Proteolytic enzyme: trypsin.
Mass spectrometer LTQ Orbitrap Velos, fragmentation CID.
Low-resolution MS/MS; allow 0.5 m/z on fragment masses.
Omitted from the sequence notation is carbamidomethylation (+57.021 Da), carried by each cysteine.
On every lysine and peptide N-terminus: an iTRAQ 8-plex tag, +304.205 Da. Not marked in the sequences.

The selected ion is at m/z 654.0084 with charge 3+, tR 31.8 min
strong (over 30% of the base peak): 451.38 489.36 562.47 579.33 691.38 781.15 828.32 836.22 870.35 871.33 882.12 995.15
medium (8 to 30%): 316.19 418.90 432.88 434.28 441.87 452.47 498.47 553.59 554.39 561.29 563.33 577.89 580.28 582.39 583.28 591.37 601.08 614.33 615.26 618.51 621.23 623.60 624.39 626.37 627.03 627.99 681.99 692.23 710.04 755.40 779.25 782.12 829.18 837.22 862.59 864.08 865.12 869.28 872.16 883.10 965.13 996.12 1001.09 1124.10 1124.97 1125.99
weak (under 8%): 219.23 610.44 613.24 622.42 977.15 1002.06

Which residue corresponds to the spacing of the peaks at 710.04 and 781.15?
The observed gap, 71.11, agrees with the residue mass of alanine (A), 71.04.

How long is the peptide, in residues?
12 amino acid residues.

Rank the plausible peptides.
EM(ox)EATIEGEAQK (confidence 99%)

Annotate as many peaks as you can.
y1 = 451.38 | y2 = 579.33 | y4 = 779.25 | y5 = 836.22 | y6 = 965.13 | b3 = 710.04 | b4 = 781.15 | b5 = 882.12 | b6 = 995.15 | b7++ = 562.47 | b8++ = 591.37 | b10++ = 691.38 | b6-H2O = 977.15 | b6-H2O++ = 489.36 | b7-H2O++ = 553.59 | b11++ or y11-NH3++ = 755.40 | y1 13C = 452.47 | y2 13C = 580.28 | b4 13C = 782.12 | y5 13C = 837.22 | b5 13C = 883.10 | b6 13C = 996.12

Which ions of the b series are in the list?
b3, b4, b5, b6, b7, b8 and b10.

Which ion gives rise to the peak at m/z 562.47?
The annotation at m/z 562.47 is b7++, which stands for the first 7 residues (EMEATIE), charge 2+.

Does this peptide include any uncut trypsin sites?
Count: 0.

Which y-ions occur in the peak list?
y1, y2, y4, y5 and y6.